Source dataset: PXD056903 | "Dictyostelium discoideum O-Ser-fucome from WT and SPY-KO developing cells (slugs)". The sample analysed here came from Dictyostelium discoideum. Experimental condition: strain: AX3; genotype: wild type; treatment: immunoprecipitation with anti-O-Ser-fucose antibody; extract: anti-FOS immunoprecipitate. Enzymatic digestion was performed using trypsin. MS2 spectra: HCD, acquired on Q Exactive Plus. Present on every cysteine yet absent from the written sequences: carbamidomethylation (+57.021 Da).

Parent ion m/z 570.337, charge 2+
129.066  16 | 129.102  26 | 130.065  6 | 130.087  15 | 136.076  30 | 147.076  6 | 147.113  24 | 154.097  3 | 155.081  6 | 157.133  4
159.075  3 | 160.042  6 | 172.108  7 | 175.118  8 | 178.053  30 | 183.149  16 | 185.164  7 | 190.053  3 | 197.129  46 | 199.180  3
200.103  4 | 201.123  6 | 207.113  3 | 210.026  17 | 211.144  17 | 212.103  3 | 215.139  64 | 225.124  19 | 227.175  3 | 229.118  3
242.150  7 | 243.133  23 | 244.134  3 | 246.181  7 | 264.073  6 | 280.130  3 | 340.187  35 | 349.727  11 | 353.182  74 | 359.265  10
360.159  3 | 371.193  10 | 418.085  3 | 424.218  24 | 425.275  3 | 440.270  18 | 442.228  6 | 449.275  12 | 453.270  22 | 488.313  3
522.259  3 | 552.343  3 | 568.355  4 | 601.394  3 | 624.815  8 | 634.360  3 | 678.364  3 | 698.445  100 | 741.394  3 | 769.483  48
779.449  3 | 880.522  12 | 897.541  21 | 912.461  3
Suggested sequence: EIQAPLELVK, probability 99%
Molecular formula: C52H90N12O16; Theoretical neutral mass: 1138.6598 Da; Matched intensity: 72%; Backbone bonds with an ion: 8 of 9; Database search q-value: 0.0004; Protein's organism: Dictyostelium discoideum; Residues whose order the peaks leave open: E1-I2
Peak annotations:
y1 147.11
y2 246.18
y3 359.27
y4 488.31
y5 601.39
y6 698.45
y6++ 349.73
y7 769.48
y8 897.54
y8++ 449.28
b2 243.13
b3 371.19
b4 442.23
y1-H2O 129.10
y1-NH3 130.09
y8-NH3 880.52
y8-H2O++ 440.27
b2-H2O 225.12
b3-H2O 353.18
b4-H2O 424.22
b5-NH3 522.26
b6-H2O 634.36
a2 215.14
int. QA-CO 172.11
int. PL-CO 183.15
int. QA 200.10
int. PL 211.14
int. IQ 242.15
int. PLE 340.19
int. PLEL 453.27
int. PLELV 552.34